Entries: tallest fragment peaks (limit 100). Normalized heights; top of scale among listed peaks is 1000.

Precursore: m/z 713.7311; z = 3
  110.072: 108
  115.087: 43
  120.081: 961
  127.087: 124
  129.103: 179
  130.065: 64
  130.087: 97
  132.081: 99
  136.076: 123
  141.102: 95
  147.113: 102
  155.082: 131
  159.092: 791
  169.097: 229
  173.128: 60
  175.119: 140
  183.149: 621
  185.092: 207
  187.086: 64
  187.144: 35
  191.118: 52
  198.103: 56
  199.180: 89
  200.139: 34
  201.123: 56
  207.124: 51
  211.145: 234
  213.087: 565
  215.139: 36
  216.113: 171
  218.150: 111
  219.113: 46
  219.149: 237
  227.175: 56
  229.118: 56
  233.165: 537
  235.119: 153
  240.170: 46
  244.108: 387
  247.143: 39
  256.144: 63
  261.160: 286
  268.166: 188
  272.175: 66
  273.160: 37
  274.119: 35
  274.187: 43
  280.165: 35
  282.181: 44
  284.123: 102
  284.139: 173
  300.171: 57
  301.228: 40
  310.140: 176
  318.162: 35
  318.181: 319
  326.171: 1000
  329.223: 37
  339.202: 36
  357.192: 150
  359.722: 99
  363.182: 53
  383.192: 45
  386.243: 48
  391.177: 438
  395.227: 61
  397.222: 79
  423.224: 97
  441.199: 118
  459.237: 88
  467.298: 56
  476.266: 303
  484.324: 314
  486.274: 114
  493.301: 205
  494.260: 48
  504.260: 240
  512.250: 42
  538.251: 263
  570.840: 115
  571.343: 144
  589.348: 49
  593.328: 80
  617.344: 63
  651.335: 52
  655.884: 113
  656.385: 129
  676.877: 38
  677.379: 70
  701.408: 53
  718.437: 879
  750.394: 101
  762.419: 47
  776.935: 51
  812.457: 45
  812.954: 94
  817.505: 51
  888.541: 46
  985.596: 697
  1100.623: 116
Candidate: IFGWLPDPIDPAVPHPIVR (99%)
Calculated mass: 2138.1677 Da | Mass error: +1.8 ppm | Share of listed intensity explained: 59% | Bonds covered: 13 of 18 | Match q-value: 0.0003 | Neutral mass: 2138.171 Da
Interpreted peaks: imm H (110.072) | imm F (120.081) | imm W (159.092) | y1+ (175.119) | a2+ (233.165) | b2+ (261.160) | internal PAV (268.166) | y2+ (274.187) | internal DPA (284.123) | b3-H2O+ (300.171) | internal PDP (310.140) | b3+ (318.181) | internal LPD (326.171) | internal GWL (357.192) | y6++ (359.722) | internal DPAV (383.192) | internal FGW (391.177) | internal WLP (397.222) | internal LPDP (423.224) | internal DPID (441.199) | y4-NH3+ (467.298) | a4+ (476.266) | y4+ (484.324) | y9++ (493.301) | internal PIDPA (494.260) | b4+ (504.260) | internal WLPD (512.250) | internal PDPID (538.251) | a5+ (589.348) | internal PIDPAV (593.328) | b5+ (617.344) | y12++ (655.884) | y12++ M+1 (656.385) | y6-NH3+ (701.408) | y6+ (718.437) | y7+ (817.505) | y8+ (888.541) | y9+ (985.596) | y10+ (1100.623)

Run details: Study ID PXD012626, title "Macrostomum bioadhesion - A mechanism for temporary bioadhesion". Sample: Macrostomum lignano. Recorded for this sample: strain: DV1. Digestion protease: trypsin. Acquisition details: instrument Q Exactive, fragmentation HCD.